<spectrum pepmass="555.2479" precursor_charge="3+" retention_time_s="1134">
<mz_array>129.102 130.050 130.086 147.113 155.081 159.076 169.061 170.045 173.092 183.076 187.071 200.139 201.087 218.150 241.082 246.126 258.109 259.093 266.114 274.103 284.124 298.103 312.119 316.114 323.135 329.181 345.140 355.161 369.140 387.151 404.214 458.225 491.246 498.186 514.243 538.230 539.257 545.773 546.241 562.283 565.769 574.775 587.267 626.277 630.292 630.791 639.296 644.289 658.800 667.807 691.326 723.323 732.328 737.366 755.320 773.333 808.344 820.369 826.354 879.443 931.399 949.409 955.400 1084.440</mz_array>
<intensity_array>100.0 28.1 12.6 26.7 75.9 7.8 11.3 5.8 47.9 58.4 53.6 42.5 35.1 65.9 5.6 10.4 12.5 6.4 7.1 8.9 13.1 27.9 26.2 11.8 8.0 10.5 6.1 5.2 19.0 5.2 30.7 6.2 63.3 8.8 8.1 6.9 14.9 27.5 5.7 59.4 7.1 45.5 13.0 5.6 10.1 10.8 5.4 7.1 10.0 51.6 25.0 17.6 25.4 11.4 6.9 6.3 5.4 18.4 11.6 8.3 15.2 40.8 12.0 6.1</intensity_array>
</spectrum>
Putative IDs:
#1 EAEGEAKEEEASGEAK (very strong, 99%)
Calculated monoisotopic mass: 1662.7221 Da
Mass error: -0.1 ppm
Explained intensity: 81%
Backbone bonds with an ion: 13 of 15
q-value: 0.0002
Protein's organism: Porites lobata
Neutral mass: 1662.722 Da
Order taken from the database: E1-A2, G13-E14
What each peak is: [(129.102, "y(1)-H2O"), (130.086, "y(1)-NH3"), (147.113, "y(1)"), (159.076, "AS internal"), (169.061, "EG-H2O internal"), (173.092, "a(2)"), (183.076, "b(2)-H2O"), (187.071, "EG internal"), (200.139, "y(2)-H2O"), (201.087, "b(2)"), (218.150, "y(2)"), (241.082, "EE-H2O internal"), (246.126, "y(5)(2+)"), (258.109, "AEG internal"), (259.093, "EE internal"), (274.103, "SGE internal"), (298.103, "EGE-H2O internal"), (312.119, "b(3)-H2O"), (316.114, "EGE internal"), (329.181, "y(3)-H2O"), (345.140, "EASG internal"), (369.140, "b(4)-H2O"), (387.151, "b(4)"), (404.214, "y(4)"), (458.225, "EAKE internal"), (491.246, "y(5)"), (498.186, "b(5)-H2O"), (539.257, "y(10)(2+)"), (562.283, "y(6)"), (565.769, "y(11)-H2O(2+)"), (574.775, "y(11)(2+)"), (630.292, "y(12)-H2O(2+)"), (630.791, "y(12)-H2O(2+)+i"), (639.296, "y(12)(2+)"), (658.800, "y(13)-H2O(2+)"), (667.807, "y(13)(2+)"), (691.326, "y(7)"), (723.323, "y(14)-H2O(2+)"), (732.328, "y(14)(2+)"), (820.369, "y(8)"), (826.354, "b(8)-H2O"), (931.399, "y(9)-H2O"), (949.409, "y(9)"), (955.400, "b(9)-H2O"), (1084.440, "b(10)-H2O")]

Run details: organism=Porites lobata. Sample conditions: material: coral fragment; extract: host S9 post-mitochondrial protein fraction, tryptic digest. The digest was prepared with trypsin. MS instrument: Q Exactive | fragmentation: HCD.